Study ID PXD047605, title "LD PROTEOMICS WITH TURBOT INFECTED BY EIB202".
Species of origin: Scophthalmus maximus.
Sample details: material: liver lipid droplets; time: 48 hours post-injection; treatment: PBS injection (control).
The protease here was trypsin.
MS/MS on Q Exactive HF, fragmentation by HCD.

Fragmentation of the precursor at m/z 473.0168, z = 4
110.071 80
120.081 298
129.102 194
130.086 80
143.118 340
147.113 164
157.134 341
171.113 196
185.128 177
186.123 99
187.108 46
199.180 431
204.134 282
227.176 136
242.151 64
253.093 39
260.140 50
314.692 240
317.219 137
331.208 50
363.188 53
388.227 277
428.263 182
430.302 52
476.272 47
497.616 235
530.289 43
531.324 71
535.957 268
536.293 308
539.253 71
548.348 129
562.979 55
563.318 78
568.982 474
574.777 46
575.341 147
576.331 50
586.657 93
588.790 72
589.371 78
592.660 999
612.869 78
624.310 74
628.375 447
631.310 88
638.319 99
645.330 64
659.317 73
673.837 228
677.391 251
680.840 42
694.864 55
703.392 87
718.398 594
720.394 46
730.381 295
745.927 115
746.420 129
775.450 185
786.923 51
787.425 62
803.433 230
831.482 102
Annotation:
147.113	y1
204.134	y2
317.219	y3
430.302	y4
548.348	y10(2+)
612.869	y11(2+)
677.391	y12(2+)
745.927	y13(2+)
497.616	y13(3+)
803.433	y14(2+)
535.957	y14(3+)
568.982	y15(3+)
592.660	y16(3+)
185.128	b2
631.310	b11(2+)
680.840	b12(2+)
730.381	b13(2+)
786.923	b14(2+)
129.102	y1-18
130.086	y1-17
186.123	y2-18
187.108	y2-17
157.134	a2
143.118	AV-28 internal
171.113	AV internal
199.180	IL-28 internal
227.176	IL internal
253.093	DH internal
110.071	immonium H
536.293	y14(3+) 13C
787.425	b14(2+) 13C
Best match: LAVDHEEVRPDVVILGK
Chance of being right: 99%
Modifications: none | Elemental formula: C84H141N23O26 | Intensity explained: 60% | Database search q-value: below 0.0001